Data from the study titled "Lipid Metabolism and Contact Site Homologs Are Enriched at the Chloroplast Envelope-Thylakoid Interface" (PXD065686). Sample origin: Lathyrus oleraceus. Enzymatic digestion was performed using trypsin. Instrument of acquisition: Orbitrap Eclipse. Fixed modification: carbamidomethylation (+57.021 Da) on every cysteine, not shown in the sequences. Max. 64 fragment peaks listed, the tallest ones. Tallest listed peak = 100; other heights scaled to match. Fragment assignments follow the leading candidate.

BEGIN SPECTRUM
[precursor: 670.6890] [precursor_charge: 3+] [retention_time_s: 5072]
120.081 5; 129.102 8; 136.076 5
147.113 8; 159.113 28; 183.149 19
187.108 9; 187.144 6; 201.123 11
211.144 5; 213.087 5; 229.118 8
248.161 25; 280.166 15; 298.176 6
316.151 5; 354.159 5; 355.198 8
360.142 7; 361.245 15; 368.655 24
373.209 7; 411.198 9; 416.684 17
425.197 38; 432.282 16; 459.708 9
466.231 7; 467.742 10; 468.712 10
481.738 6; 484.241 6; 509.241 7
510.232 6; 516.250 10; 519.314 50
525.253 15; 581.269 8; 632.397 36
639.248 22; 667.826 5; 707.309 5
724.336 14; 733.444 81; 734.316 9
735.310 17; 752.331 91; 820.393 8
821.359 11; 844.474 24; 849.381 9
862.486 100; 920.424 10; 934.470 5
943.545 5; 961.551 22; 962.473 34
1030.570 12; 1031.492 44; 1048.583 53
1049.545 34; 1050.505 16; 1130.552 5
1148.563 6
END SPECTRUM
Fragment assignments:
m/z 147.113: y1 +K
m/z 248.161: y2 +T
m/z 361.245: y3 +L
m/z 432.282: y4 +A
m/z 519.314: y5 +S
m/z 632.397: y6 +L
m/z 733.444: y7 +T
m/z 862.486: y8 +E
m/z 961.551: y9 +V
m/z 1048.583: y10 +S
m/z 639.248: b7
m/z 752.331: b8 +L
m/z 849.381: b9 +P
m/z 425.197: b9(2+)
m/z 962.473: b10 +I
m/z 481.738: b10(2+)
m/z 525.253: b11(2+) +S
m/z 1148.563: b12 +V
m/z 129.102: y1-18
m/z 844.474: y8-18
m/z 943.545: y9-18
m/z 1030.570: y10-18
m/z 734.316: b8-18
m/z 735.310: b8-17
m/z 416.684: b9-17(2+)
m/z 1031.492: b11-18
m/z 516.250: b11-18(2+)
m/z 1130.552: b12-18
m/z 724.336: a8
m/z 934.470: a10
m/z 159.113: int SV-28
m/z 183.149: int LP-28
m/z 187.108: int SV
m/z 201.123: int IS
m/z 211.144: int LP
m/z 229.118: int DL
m/z 280.166: int PIS-18
m/z 298.176: int PIS
m/z 316.151: int SVE
m/z 373.209: int TLSA
Proposed peptide: GNAGSHDLPISVETLSALTK (almost certain)
Monoisotopic mass: 2009.0429 Da
Precursor mass error: +1.1 ppm
Intensity explained: 80%
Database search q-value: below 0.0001
Protein: D-glycerate 3-kinase, chloroplastic (KIW84_058247, A0A9D4X5U6)
Measured neutral mass: 2009.045 Da
Order not fixed by the main ion series: G1-D7